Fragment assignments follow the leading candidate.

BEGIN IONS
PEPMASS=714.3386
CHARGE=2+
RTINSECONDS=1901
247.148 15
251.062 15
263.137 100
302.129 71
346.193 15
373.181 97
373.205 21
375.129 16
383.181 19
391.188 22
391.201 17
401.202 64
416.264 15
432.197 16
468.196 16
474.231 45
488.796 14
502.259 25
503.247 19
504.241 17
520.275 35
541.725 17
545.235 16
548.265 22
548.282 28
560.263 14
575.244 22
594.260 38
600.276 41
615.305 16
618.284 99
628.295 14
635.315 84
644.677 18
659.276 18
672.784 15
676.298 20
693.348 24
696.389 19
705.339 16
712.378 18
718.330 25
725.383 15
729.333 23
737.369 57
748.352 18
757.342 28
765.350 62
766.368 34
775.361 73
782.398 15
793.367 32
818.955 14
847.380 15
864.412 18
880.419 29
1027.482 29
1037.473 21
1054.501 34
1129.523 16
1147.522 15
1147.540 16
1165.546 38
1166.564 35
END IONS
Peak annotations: 263.137: y(2), 302.129: b(3), 373.205: a(4), 391.201: y(3), 401.202: b(4), 474.231: internal TPFQ, 520.275: a(5), 548.265: b(5), 618.284: y(5)-NH3, 635.315: y(5), 705.339: precursor-H2O^2+, 775.361: b(8)-H2O, 793.367: b(8), 880.419: y(8), 1027.482: y(9), 1037.473: b(10), 1147.540: b(11)-H2O, 1165.546: b(11)
Sequence: SVDVFGSTPFQPF (prob. 0.99)
PTMs: none
Elemental formula: C68H94N14O20
Precursor mass error: -10.0 ppm
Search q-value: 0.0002
Protein: BMP-2-inducible protein kinase (BMP2K, Q9NSY1)
Residues: 928-940
Peptide ends: one end was not made by the enzyme
Order not shown by the fragments: S1-D3, G6-T8, P9-F10, P12-F13

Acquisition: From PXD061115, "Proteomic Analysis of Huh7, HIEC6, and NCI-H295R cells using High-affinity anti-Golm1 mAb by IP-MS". The sample was obtained from Homo sapiens. The sample: strain: NCI-H295R; treatment: control IgG pull-down; extract: immunoprecipitation. Digested with trypsin. Source instrument: Bruker Daltonics timsTOF series.